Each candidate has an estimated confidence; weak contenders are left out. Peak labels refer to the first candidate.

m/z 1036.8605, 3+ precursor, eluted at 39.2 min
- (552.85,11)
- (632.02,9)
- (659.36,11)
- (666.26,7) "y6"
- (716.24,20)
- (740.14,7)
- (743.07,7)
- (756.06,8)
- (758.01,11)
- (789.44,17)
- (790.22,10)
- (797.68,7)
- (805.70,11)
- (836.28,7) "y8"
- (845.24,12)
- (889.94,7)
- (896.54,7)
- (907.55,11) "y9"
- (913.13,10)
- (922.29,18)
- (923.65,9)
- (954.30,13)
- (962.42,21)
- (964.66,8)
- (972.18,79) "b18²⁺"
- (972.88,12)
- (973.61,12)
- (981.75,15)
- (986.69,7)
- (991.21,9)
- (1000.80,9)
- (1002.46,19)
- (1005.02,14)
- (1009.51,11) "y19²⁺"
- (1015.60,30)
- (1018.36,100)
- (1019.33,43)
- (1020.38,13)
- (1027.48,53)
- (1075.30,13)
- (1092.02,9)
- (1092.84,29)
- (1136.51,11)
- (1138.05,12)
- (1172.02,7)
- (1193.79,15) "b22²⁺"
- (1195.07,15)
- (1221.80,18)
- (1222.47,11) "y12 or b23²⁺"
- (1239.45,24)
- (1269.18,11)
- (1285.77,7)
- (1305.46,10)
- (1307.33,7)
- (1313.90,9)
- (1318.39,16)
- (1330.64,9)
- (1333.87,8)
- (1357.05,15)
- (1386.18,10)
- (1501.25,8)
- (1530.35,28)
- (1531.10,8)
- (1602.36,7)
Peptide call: AAFVIEDETDKVLVNQNGEEALGIASM(ox)TK (confidence 0.90)
PTMs: oxidation on M27 | Theoretical neutral mass: 3107.5333 Da | Matched intensity: 14% | Stretches of unproven order: A1-D10, K11-G18, I24-K29

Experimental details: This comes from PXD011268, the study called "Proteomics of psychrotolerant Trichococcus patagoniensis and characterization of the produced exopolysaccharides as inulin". Source organism: Trichococcus patagoniensis. The sample: strain: DSM 18806T; material: cells; treatment: growth at 0 °C; extract: French press lysate, in-gel tryptic digest; fraction: gel slice b. Enzymatic digestion was performed using trypsin. MS instrument: LTQ Orbitrap | fragmentation: CID. Fragment m/z values are accurate only to about 0.5.